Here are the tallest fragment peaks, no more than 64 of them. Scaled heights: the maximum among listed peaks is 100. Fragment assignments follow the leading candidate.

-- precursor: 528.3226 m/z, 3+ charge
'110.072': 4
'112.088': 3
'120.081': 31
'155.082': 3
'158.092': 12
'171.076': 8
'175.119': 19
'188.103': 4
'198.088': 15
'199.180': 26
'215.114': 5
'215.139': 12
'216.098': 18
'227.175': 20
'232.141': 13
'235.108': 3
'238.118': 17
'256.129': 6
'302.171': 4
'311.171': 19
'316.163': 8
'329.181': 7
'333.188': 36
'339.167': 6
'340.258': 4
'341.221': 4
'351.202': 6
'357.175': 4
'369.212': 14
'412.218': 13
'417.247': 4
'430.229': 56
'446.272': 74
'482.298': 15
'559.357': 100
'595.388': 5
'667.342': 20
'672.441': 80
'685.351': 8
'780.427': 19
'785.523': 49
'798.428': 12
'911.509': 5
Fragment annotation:
y1	175.12
y2	232.14
y3	333.19
y4	446.27
y5	559.36
y6	672.44
y7	785.52
b2	216.10
b3	329.18
b4	430.23
b7	685.35
b8	798.43
y1-NH3	158.09
y2-NH3	215.11
y3-NH3	316.16
b2-H2O	198.09
b3-H2O	311.17
b4-H2O	412.22
b7-H2O	667.34
b8-H2O	780.43
a2	188.10
internal PG	155.08
internal IL-CO	199.18
internal IT	215.14
internal IL	227.18
internal TPG-H2O	238.12
internal TPG	256.13
internal SIT	302.17
internal ILI	340.26
internal TPGT	357.18
internal ITPG	369.21
internal PGTIL	482.30
imm. R-NH3	112.09
Candidates, best first: {"(cam)-ASITPGTILIILTGR": "likely, 75%"}
Precursor neutral mass: 1581.946 Da

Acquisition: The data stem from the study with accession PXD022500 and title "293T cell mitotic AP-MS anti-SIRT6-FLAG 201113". Source species: Homo sapiens. Sample conditions: strain: HEK293T; material: cells; treatment: paclitaxel (mitotic arrest); time: mitosis; medium: DMEM with 10% fetal bovine serum; extract: anti-FLAG immunoprecipitation, in-gel digest. The protein sample was treated with trypsin for digestion. How were the spectra acquired? On Q Exactive HF, using HCD.